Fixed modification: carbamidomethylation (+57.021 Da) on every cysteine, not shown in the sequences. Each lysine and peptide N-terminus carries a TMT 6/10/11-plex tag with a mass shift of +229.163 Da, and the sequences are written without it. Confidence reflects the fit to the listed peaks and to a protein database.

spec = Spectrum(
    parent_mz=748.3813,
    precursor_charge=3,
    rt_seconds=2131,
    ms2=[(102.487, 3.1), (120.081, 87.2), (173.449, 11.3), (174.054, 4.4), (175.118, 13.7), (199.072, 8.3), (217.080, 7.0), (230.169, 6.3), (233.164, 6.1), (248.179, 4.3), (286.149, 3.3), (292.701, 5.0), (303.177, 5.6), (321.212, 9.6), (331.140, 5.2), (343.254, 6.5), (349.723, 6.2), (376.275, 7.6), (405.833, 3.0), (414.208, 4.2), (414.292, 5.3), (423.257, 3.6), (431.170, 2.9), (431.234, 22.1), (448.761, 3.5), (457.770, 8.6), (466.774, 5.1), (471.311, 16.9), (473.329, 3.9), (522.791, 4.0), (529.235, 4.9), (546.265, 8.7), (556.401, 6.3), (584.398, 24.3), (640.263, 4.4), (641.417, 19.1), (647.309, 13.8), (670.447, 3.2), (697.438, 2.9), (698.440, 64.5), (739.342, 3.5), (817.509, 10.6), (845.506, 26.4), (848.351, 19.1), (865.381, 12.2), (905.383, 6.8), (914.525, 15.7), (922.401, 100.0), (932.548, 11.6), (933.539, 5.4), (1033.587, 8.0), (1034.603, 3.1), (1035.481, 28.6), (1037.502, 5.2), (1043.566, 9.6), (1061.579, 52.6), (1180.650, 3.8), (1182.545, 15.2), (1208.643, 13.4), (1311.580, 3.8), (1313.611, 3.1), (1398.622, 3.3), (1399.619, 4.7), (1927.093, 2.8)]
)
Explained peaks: 120.081 Imm-F, 175.118 y1, 199.072 int(SE-H2O), 217.080 int(SE), 230.169 cleaved tag, 286.149 y2-NH3, 303.177 y2, 343.254 b1, 414.208 y3-NH3, 414.292 b2, 431.234 y3, 471.311 b3, 529.235 y4-NH3, 546.265 y4, 556.401 a4, 584.398 b4, 641.417 b5, 647.309 y5, 670.447 a6, 698.440 b6, 817.509 a7, 845.506 b7, 848.351 y6-NH3, 865.381 y6, 905.383 y7-NH3, 914.525 b8-H2O, 922.401 y7, 932.548 b8, 1033.587 a9, 1035.481 y8, 1043.566 b9-H2O, 1061.579 b9, 1180.650 a10, 1182.545 y9, 1208.643 b10, 1311.580 y10, 1398.622 y11, 1399.619 y11 isotope
Best candidate: LAGIGGFSEFLGW(+31.99)TDQQR [very likely]
Calculated monoisotopic mass: 2242.1221 Da; Explained intensity: 84%; Backbone bonds with an ion: 17 of 17; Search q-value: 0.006; Order taken from the database: none

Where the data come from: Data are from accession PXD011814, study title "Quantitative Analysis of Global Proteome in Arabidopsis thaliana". The sample analysed here came from Arabidopsis thaliana. Liquid nitrogen grinding, urea lysis, TCA precipitation, trypsin digestion, TMT 6-plex labelling, high pH RP-HPLC into 18 fractions, nanoLC-MS/MS on Q Exactive with EASY-nLC 1000. Sample conditions: material: seedling. Proteolytic enzyme: trypsin. Fragmentation by HCD; spectra measured on Q Exactive.